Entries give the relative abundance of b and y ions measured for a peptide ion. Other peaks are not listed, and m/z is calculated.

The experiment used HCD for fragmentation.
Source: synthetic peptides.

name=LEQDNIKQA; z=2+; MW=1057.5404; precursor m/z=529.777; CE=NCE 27
(218.114, 320) = y2|(243.134, 999) = b2|(346.208, 500) = y3|(371.193, 140) = b3|(408.714, 380) = y7^2
(421.224, 20) = b7^2|(459.293, 90) = y4|(473.235, 90) = y8^2|(485.254, 220) = b8^2|(486.219, 70) = b4
(573.336, 120) = y5|(600.262, 130) = b5|(688.362, 300) = y6|(713.346, 290) = b6|(816.421, 709) = y7
(841.441, 120) = b7|(945.464, 210) = y8|(969.500, 20) = b8

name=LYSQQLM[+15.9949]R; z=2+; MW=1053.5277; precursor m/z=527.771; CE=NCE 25
(175.119, 40) = y1|(277.155, 280) = b2|(322.154, 60) = y2|(346.181, 30) = y5^2|(364.187, 60) = b3
(389.697, 140) = y6^2|(435.238, 110) = y3|(471.229, 140) = y7^2|(492.245, 20) = b4|(563.297, 180) = y4
(620.304, 20) = b5|(691.356, 110) = y5|(733.388, 10) = b6|(778.388, 999) = y6|(941.451, 110) = y7

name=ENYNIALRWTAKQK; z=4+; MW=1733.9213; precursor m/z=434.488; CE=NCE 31
(147.113, 150) = y1|(244.093, 40) = b2|(275.171, 100) = y2|(288.179, 10) = y5^2|(306.515, 10) = y7^3
(344.210, 90) = y8^3|(367.889, 300) = y9^3|(403.266, 50) = y3|(405.584, 120) = y10^3|(407.156, 10) = b3
(443.598, 20) = y11^3|(459.269, 90) = y7^2|(474.303, 70) = y4|(497.953, 30) = y12^3|(515.811, 549) = y8^2
(521.199, 20) = b4|(551.330, 999) = y9^2|(575.351, 30) = y5|(607.872, 290) = y10^2|(664.893, 190) = y11^2
(746.425, 20) = y12^2|(761.430, 30) = y6

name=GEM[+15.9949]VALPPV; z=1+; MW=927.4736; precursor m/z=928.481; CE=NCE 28
(215.139, 90) = y2|(312.192, 999) = y3|(334.107, 70) = b3|(425.276, 20) = y4|(433.175, 30) = b4
(504.212, 150) = b5|(617.296, 180) = b6|(714.349, 30) = b7

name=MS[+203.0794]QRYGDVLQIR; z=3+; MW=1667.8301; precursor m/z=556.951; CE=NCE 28
(175.119, 290) = y1|(265.176, 30) = y4^2|(288.203, 80) = y2|(416.262, 240) = y3|(529.346, 250) = y4
(560.317, 100) = y9^2|(624.346, 330) = y10^2|(628.414, 999) = y5|(743.441, 50) = y6|(769.402, 80) = y11^2
(800.462, 120) = y7|(963.526, 200) = y8

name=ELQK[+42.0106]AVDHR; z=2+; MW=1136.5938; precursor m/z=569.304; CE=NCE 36
(175.119, 170) = y1|(312.178, 999) = y2|(371.193, 20) = b3|(384.212, 10) = y6^2|(427.205, 110) = y3
(526.273, 120) = y4|(597.310, 370) = y5|(767.416, 260) = y6|(895.474, 120) = y7

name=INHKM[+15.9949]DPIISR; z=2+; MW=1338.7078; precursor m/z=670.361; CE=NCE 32
(175.119, 130) = y1|(228.134, 30) = b2|(262.151, 80) = y2|(365.193, 270) = b3|(375.235, 30) = y3
(488.268, 60) = y8^2|(493.288, 110) = b4|(556.798, 480) = y9^2|(585.372, 999) = y5|(613.819, 170) = y10^2
(640.324, 20) = b5|(700.399, 140) = y6|(755.350, 160) = b6|(847.434, 280) = y7|(965.487, 10) = b8
(975.529, 220) = y8|(1078.571, 20) = b9|(1112.588, 30) = y9

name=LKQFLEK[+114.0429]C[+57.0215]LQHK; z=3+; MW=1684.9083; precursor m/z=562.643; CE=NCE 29
(147.113, 240) = y1|(242.186, 490) = b2|(284.172, 440) = y2|(343.176, 40) = y5^2|(370.245, 250) = b3
(412.230, 130) = y3|(464.245, 290) = y6^2|(501.293, 20) = b7^2|(517.313, 90) = b4|(528.766, 190) = y7^2
(585.308, 380) = y8^2|(630.397, 40) = b5|(658.843, 689) = y9^2|(685.345, 500) = y5|(722.872, 999) = y10^2
(759.440, 70) = b6|(770.409, 60) = b11^2|(786.919, 509) = y11^2|(927.483, 200) = y6|(1056.526, 210) = y7
(1169.609, 100) = y8

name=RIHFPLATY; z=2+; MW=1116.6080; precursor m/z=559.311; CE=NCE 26
(182.081, 290) = y1|(270.192, 30) = b2|(277.664, 90) = b4^2|(283.129, 709) = y2|(326.190, 200) = b5^2
(354.166, 80) = y3|(382.732, 619) = b6^2|(407.251, 260) = b3|(418.250, 999) = b7^2|(468.774, 639) = b8^2
(554.320, 759) = b4|(564.303, 320) = y5|(651.373, 30) = b5|(711.371, 130) = y6|(764.457, 340) = b6
(835.494, 809) = b7|(936.541, 150) = b8

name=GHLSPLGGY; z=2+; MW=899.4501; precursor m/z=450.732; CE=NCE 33
(182.081, 999) = y1|(195.088, 300) = b2|(239.103, 350) = y2|(246.632, 40) = b5^2|(296.124, 60) = y3
(303.174, 10) = b6^2|(308.172, 250) = b3|(331.685, 30) = b7^2|(395.204, 330) = b4|(422.222, 10) = y8^2
(492.257, 110) = b5|(506.261, 20) = y5|(605.341, 60) = b6|(662.362, 40) = b7|(719.383, 80) = b8

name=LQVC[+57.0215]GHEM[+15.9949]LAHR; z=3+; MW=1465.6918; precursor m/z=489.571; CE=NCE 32
(175.119, 220) = y1|(242.150, 480) = b2|(312.178, 140) = y2|(341.218, 30) = b3|(383.215, 160) = y3
(455.222, 180) = y7^2|(483.732, 270) = y8^2|(496.299, 100) = y4|(563.748, 699) = y9^2|(613.282, 999) = y10^2
(643.334, 90) = y5|(677.311, 100) = y11^2|(772.377, 170) = y6|(909.436, 30) = y7|(966.457, 130) = y8
(1126.488, 40) = y9